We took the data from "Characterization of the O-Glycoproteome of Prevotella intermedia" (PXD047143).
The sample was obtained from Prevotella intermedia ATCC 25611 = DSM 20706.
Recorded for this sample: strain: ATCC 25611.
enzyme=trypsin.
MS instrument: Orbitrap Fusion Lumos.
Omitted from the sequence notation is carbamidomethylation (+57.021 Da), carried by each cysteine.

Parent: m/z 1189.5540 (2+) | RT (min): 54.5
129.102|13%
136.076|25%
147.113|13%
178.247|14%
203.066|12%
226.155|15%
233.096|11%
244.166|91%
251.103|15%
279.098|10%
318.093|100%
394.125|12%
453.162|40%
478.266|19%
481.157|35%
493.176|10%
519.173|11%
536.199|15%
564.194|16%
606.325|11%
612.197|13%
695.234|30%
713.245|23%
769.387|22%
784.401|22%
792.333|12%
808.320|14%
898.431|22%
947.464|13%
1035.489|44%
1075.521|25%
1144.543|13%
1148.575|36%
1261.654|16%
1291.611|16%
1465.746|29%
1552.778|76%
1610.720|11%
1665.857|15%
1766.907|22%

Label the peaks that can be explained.
m/z 147.113: y1 +K
m/z 244.166: y2 +P
m/z 478.266: y4 +SF
m/z 606.325: y5 +Q
m/z 769.387: y6 +Y
m/z 898.431: y7 +E
m/z 1035.489: y8 +H
m/z 1148.575: y9 +L
m/z 1261.654: y10 +I
m/z 1465.746: y12 +GF
m/z 1552.778: y13 +S
m/z 1665.857: y14 +I
m/z 1766.907: y15 +T
m/z 203.066: b2 +SD
m/z 318.093: b3 +D
m/z 481.157: b4 +Y
m/z 612.197: b5 +M
m/z 713.245: b6 +T
m/z 129.102: y1-H2O
m/z 226.155: y2-H2O
m/z 695.234: b6-H2O
m/z 808.320: b7-H2O
m/z 453.162: a4
m/z 233.096: int. MT
m/z 251.103: int. DY-CO
m/z 279.098: int. DY
m/z 394.125: int. DDY
m/z 136.076: imm(Y)

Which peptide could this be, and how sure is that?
{"SDDYMTISGFILHEYQSFPK": "99%"}